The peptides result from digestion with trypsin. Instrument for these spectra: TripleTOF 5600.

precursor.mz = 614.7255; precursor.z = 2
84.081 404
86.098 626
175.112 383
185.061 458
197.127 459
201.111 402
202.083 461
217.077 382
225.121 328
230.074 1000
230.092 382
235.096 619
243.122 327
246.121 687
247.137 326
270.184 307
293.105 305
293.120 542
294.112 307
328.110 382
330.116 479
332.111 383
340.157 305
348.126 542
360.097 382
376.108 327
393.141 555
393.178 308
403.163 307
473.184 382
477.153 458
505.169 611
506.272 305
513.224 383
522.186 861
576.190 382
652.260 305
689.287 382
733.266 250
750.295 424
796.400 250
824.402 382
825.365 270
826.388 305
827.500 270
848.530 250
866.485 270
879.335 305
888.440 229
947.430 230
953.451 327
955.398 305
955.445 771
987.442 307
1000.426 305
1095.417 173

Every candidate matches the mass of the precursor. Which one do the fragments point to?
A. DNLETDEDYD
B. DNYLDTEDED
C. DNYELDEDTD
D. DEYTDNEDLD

Answer C: DNYELDEDTD. Matched ions (b and y): 2 for A, 3 for B, 7 for C and 1 for D.

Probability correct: 99%
Peak labels: 230.074 [b2] | 522.186 [b4] | 86.098 [immonium L/I] | 235.096 [y2] | 393.141 [b3] | 202.083 [a2] | 750.295 [b6] | 332.111 [y3-H2O] | 576.190 [y5-H2O] | 376.108 [b3-NH3] | 879.335 [b7] | 733.266 [b6-NH3] | 1095.417 [b9]